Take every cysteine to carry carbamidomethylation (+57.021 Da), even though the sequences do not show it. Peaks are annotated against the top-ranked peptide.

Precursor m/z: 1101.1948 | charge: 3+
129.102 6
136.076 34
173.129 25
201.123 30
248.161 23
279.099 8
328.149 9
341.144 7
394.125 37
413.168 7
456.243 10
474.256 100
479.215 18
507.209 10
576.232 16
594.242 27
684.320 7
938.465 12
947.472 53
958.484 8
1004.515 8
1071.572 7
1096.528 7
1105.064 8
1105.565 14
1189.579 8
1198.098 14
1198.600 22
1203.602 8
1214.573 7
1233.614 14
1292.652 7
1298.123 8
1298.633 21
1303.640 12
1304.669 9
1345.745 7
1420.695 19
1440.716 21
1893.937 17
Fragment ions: 129.102 -> y1-H2O; 136.076 -> immonium Y; 173.129 -> a2; 201.123 -> b2; 248.161 -> y2; 279.099 -> int YD; 328.149 -> int PET; 341.144 -> int PGDA; 394.125 -> int YDD; 456.243 -> y4-H2O; 474.256 -> y4; 479.215 -> b4; 507.209 -> int LYDD; 576.232 -> b5-H2O; 594.242 -> b5; 938.465 -> y17-H2O++; 947.472 -> y17++; 958.484 -> y8; 1071.572 -> y9; 1105.064 -> y20++; 1105.565 -> y20++ isotope; 1189.579 -> y22-NH3++; 1198.098 -> y22++; 1198.600 -> y22++ isotope; 1233.614 -> y23++; 1298.123 -> y24++; 1298.633 -> y24++ isotope; 1440.716 -> y12; 1893.937 -> y17
What it could be:
- SLYDDIEAGETTLPGDAIHTMIENLQPETK	fairly confident
Calculated monoisotopic mass: 3300.5708 Da; Error: -2.5 ppm; Intensity explained: 85%; Bonds covered: 13 of 29; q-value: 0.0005; From protein: Collagen alpha-1(XII) chain (Col12a1, Q60847); Taxon: Mus musculus; Order taken from the database: S1-L2, Y3-D4, G9-E10, T11-L13, P14-I18, H19-M21, E23-Q26, P27-E28, T29-K30

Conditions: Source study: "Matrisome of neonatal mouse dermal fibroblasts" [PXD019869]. Biological source: Mus musculus. Sample conditions: material: extracellular matrix deposited by neonatal dermal fibroblasts; genotype: wild type; extract: decellularized matrix, urea solubilized, deglycosylated, Lys-C/trypsin digest. The protease used was trypsin. The peptides were measured on LTQ Orbitrap Velos.